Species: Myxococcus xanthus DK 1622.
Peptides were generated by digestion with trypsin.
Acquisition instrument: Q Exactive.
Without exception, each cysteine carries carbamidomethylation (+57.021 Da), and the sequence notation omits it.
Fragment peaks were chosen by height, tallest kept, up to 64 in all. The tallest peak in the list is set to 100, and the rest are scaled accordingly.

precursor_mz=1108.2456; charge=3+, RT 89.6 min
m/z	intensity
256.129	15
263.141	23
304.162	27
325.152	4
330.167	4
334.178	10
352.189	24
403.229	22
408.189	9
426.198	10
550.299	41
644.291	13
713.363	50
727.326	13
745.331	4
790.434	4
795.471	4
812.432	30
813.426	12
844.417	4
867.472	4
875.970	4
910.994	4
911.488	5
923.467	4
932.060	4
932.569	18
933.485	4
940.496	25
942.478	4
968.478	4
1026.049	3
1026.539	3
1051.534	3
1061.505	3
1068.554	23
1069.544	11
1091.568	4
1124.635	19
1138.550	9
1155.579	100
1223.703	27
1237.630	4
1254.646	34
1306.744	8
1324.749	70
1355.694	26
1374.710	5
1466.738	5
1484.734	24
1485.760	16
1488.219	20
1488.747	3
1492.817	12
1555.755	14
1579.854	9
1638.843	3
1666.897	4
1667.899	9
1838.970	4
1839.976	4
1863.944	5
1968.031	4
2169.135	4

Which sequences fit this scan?
SILTDPIRVEVTPASSTAETVSQQVYFVER
Probability correct: 99%

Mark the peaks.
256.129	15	internal PAS
263.141	23	internal VY
304.162	27	y2
325.152	4	n/a
330.167	4	internal LTD
334.178	10	n/a
352.189	24	n/a
403.229	22	y3
408.189	9	n/a
426.198	10	n/a
550.299	41	y4
644.291	13	n/a
713.363	50	y5
727.326	13	n/a
745.331	4	n/a
790.434	4	b15++
795.471	4	n/a
812.432	30	y6
813.426	12	n/a
844.417	4	n/a
867.472	4	n/a
875.970	4	b17-NH3++
910.994	4	b18-H2O++
911.488	5	b18-NH3++
923.467	4	y7-NH3
932.060	4	n/a
932.569	18	n/a
933.485	4	n/a
940.496	25	y7
942.478	4	n/a
968.478	4	n/a
1026.049	3	b20-H2O++
1026.539	3	b20-NH3++
1051.534	3	y8-NH3
1061.505	3	n/a
1068.554	23	y8
1069.544	11	n/a
1091.568	4	n/a
1124.635	19	b10
1138.550	9	y9-NH3
1155.579	100	y9
1223.703	27	b11
1237.630	4	y10-NH3
1254.646	34	y10
1306.744	8	b12-H2O
1324.749	70	b12
1355.694	26	y11
1374.710	5	n/a
1466.738	5	y12-H2O
1484.734	24	y12
1485.760	16	n/a
1488.219	20	n/a
1488.747	3	n/a
1492.817	12	b14
1555.755	14	y13
1579.854	9	b15
1638.843	3	n/a
1666.897	4	b16
1667.899	9	n/a
1838.970	4	b18
1839.976	4	b18 isotope
1863.944	5	n/a
1968.031	4	b19
2169.135	4	n/a